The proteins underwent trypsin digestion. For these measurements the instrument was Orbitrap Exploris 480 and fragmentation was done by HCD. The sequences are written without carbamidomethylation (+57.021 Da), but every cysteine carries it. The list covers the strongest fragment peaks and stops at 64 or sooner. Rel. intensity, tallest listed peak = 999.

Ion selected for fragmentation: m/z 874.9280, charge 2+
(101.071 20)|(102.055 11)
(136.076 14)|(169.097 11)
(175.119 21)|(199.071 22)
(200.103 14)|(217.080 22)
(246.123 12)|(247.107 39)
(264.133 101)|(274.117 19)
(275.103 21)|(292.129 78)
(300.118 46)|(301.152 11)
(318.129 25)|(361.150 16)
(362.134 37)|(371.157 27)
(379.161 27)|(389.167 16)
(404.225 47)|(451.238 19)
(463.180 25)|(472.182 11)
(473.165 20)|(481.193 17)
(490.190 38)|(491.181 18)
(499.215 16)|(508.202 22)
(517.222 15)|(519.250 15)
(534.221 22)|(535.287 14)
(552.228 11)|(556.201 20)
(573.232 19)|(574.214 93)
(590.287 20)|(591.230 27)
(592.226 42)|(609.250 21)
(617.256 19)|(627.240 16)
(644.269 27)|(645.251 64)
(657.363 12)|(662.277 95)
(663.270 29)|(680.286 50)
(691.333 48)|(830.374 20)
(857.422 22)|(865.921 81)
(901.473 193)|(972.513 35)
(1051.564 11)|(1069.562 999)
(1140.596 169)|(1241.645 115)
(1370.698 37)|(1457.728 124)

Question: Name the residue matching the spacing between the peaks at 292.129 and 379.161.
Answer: The residue matching the gap of 87.032 is serine (S), residue mass 87.032.

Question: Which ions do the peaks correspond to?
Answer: 175.119 (y1+), 404.225 (y4+), 519.250 (y5+), 590.287 (y6+), 691.333 (y7+), 901.473 (y9+), 451.238 (y9++), 972.513 (y10+), 1069.562 (y11+), 535.287 (y11++), 1140.596 (y12+), 1241.645 (y13+), 1370.698 (y14+), 1457.728 (y15+), 292.129 (b2+), 379.161 (b3+), 508.202 (b4+), 609.250 (b5+), 680.286 (b6+), 1051.564 (y11-H2O+), 274.117 (b2-H2O+), 275.103 (b2-NH3+), 361.150 (b3-H2O+), 362.134 (b3-NH3+), 490.190 (b4-H2O+), 491.181 (b4-NH3+), 592.226 (b5-NH3+), 662.277 (b6-H2O+), 830.374 (b8-H2O+), 101.071 (a1+), 264.133 (a2+), 865.921 (precursor-H2O++), 169.097 (int AP), 199.071 (int SE-H2O), 217.080 (int SE), 300.118 (int SET-H2O), 318.129 (int SET), 389.167 (int SETA), 481.193 (int YSET), 102.055 (imm(E)), 136.076 (imm(Y))

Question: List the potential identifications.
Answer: QYSETAPAPITADASAR (prob. 99%)

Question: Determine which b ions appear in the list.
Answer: b2, b3, b4, b5 and b6.